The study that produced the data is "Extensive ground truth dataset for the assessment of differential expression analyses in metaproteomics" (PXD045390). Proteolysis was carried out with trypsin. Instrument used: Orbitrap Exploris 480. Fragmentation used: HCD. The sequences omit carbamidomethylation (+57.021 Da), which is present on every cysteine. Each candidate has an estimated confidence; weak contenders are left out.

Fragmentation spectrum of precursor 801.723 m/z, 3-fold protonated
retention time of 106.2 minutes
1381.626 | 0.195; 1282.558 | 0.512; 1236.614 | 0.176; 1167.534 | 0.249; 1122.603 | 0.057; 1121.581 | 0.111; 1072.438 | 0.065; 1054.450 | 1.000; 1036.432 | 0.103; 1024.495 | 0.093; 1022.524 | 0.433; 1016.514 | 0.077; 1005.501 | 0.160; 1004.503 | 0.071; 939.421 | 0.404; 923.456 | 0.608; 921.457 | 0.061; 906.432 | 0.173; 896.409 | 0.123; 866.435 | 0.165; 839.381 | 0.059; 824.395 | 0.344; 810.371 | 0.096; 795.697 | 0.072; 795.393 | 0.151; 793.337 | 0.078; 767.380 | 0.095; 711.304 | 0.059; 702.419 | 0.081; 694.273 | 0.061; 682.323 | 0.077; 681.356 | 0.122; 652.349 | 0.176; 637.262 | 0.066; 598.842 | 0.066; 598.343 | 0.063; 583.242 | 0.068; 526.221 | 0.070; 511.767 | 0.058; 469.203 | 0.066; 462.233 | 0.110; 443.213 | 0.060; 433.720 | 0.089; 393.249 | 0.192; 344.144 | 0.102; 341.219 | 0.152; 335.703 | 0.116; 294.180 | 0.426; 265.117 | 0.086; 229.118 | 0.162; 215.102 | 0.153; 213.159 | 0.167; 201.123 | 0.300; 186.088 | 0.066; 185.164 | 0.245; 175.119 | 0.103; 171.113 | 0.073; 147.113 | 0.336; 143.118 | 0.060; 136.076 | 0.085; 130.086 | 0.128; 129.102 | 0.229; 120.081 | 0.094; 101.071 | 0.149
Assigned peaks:
imm. Q	101.071
imm. F	120.081
y1-H2O	129.102
y1-NH3	130.086
y1	147.113
a2	185.164
internal QG	186.088
internal DI-CO	201.123
b2	213.159
internal VD	215.102
internal DI	229.118
y2	294.180
b3	341.219
internal DID	344.144
y3	393.249
internal VDID	443.213
internal PGENA	469.203
internal PGENAG	526.221
y5	652.349
b7	681.356
y6	767.380
b8	795.393
y7	824.395
b9	866.435
b10-NH3	906.432
b10	923.456
y8	939.421
b11-NH3	1005.501
b11	1022.524
y9-H2O	1036.432
y9	1054.450
y10	1167.534
b13	1236.614
y11	1282.558
y12	1381.626
Best match: VIQGPGENAGVVDIDDGDCVVFK [near certain, 99%]
Mods: only the fixed ones
Chemical formula: C103H163N27O37S
Share of listed intensity explained: 78%
Bonds covered: 17 of 22
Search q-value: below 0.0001
Observed mass: 2402.147 Da
Order taken from the database: V1-I2, G4-E7, C19-V20